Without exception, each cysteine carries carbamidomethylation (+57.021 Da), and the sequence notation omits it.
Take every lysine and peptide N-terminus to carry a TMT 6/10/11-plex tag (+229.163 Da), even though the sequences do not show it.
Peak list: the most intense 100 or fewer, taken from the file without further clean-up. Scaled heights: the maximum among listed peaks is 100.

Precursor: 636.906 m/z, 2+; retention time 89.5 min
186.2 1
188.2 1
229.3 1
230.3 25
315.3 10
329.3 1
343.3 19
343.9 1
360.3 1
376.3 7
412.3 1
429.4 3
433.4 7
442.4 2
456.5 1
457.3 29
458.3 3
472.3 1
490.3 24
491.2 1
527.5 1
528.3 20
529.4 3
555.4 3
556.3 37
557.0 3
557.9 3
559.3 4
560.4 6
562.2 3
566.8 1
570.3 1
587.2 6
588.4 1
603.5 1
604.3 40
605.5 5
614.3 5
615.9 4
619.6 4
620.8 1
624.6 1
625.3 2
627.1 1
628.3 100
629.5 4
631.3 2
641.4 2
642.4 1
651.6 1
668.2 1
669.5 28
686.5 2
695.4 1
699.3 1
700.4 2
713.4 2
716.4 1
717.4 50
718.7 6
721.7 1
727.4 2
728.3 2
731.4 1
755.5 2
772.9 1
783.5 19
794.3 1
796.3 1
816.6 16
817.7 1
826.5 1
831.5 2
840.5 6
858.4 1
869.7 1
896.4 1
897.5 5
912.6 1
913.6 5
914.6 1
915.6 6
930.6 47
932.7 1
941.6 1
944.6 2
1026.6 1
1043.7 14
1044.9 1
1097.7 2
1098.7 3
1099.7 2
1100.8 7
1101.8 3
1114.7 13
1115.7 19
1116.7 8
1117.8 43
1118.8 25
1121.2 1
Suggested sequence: LNVLNGGK
Probability correct: 99%
Other contenders: none found
Share of listed intensity explained: 63%; Bond coverage: 7 of 7; Organism: Paratrimastix pyriformis; Termini: one end was not made by the enzyme; Order not shown by the fragments: none
Ions assigned: 376.3: y1; 433.4: y2; 490.3: y3; 604.3: y4; 717.4: y5; 816.6: y6; 930.6: y7; 343.3: b1; 457.3: b2; 556.3: b3; 669.5: b4; 783.5: b5; 840.5: b6; 897.5: b7; 700.4: y5-NH3; 913.6: y7-NH3; 315.3: a1; 429.4: a2; 528.3: a3; 628.3: precursor-H2O^2; 458.3: b2 isotope; 491.2: y3 isotope; 605.5: y4 isotope; 817.7: y6 isotope; 914.6: y7-NH3 isotope

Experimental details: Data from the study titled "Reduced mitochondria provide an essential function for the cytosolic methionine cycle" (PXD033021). Origin (species): Paratrimastix pyriformis. Experimental condition: material: cells; tmt channels: differential centrifugation subcellular fractions (LOPIT). Cleaved with trypsin. Instrument: Orbitrap Fusion (fragmentation by CID). Low-resolution MS/MS; allow 0.5 m/z on fragment masses.